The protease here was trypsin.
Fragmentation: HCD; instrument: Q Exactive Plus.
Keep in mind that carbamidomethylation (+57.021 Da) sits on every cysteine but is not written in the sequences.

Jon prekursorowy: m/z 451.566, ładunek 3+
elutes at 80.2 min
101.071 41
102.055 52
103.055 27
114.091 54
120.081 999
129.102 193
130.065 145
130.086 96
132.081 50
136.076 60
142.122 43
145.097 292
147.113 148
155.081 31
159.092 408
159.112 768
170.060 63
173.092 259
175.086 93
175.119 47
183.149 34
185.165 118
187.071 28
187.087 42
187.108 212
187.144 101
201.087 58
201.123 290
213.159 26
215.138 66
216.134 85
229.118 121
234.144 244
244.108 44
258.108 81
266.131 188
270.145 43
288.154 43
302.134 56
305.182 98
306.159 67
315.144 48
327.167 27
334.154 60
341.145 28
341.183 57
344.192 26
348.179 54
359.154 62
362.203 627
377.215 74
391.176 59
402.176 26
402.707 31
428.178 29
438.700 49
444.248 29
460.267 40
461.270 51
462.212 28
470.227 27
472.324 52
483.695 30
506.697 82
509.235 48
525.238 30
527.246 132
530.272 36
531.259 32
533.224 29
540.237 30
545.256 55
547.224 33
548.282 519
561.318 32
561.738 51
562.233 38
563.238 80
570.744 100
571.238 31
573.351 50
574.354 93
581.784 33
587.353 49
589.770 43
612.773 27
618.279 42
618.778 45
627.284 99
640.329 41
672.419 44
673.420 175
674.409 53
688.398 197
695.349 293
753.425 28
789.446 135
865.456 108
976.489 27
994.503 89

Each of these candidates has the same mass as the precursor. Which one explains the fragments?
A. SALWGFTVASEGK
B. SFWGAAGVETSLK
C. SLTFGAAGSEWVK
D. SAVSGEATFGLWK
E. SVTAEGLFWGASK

Final answer: E, SVTAEGLFWGASK. In terms of matched b and y ions, the counts are 1 for A, 1 for B, 2 for C, 2 for D and 12 for E.

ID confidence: near certain
Ions assigned: imm(F) at 120.081, a2 at 159.112, y4 at 362.203, y5 at 548.282, imm(W) at 159.092, y6 at 695.349, internal-VT at 201.123, y4-NH3++ at 173.092, y2 at 234.144, b2 at 187.108, y1-H2O at 129.102, y5-NH3++ at 266.131, y1 at 147.113, b6-H2O at 527.246, y8 at 865.456, y3 at 305.182, y1-NH3 at 130.086, y9 at 994.503, y2-H2O at 216.134, internal-AEG at 258.108, internal-FW-CO at 306.159, internal-TAEG at 359.154, internal-FW at 334.154, internal-FWG at 391.176, internal-AE at 201.087, b4-H2O at 341.183, internal-TAE at 302.134, b6 at 545.256, y6++ at 348.179, imm(E) at 102.055, internal-WGA at 315.144, internal-WG at 244.108, b3-H2O at 270.145, b3 at 288.154, b7-H2O at 640.329, y5-H2O at 530.272, y5-NH3 at 531.259, internal-FWGA at 462.212, internal-EG at 187.071, b5-H2O at 470.227, y9-H2O at 976.489, y4-H2O at 344.192, internal-WGAS at 402.176